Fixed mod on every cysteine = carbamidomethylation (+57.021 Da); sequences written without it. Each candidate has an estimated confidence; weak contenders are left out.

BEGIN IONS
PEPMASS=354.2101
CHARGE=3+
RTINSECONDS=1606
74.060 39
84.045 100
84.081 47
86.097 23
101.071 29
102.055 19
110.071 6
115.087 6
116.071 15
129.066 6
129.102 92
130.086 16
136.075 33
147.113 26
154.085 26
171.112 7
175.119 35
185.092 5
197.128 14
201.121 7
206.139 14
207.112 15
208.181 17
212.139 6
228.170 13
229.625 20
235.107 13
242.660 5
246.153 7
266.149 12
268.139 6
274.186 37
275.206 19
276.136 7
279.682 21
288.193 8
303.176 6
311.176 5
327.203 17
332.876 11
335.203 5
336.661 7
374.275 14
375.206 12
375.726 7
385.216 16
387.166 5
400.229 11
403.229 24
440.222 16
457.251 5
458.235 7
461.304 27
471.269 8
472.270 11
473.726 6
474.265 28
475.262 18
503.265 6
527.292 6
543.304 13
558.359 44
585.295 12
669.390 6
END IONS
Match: M(ox)KVQPSVKK
Confidence: 99%
Precursor error: -2.4 ppm | Intensity explained: 47% | Bond coverage: 7 of 8 | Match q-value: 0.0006 | Source protein: Large ribosomal subunit protein bL36 (rpmJ, A0A9R0U667) | Organism: Amycolatopsis mediterranei | Stretches of unproven order: M1-K2
Fragment assignments:
immonium Q-NH3 84.045
y1-H2O 129.102
immonium K-NH3 84.081
y5 558.359
y1++ 74.060
immonium Q 101.071
y4 461.304
y1 147.113
y5++ 279.682
y2 275.206
y1-NH3 130.086
y3 374.275
b3 375.206
p-CH4SO+++ 332.876
b2 276.136
b2-CH4SO 212.139
y6-NH3 669.390
b4 503.265
y6-NH3++ 335.203

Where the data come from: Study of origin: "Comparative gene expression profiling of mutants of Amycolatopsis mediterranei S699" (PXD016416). This sample is of Amycolatopsis mediterranei S699 origin. Recorded for this sample: material: cells. The digest was prepared with trypsin. MS used: Q Exactive.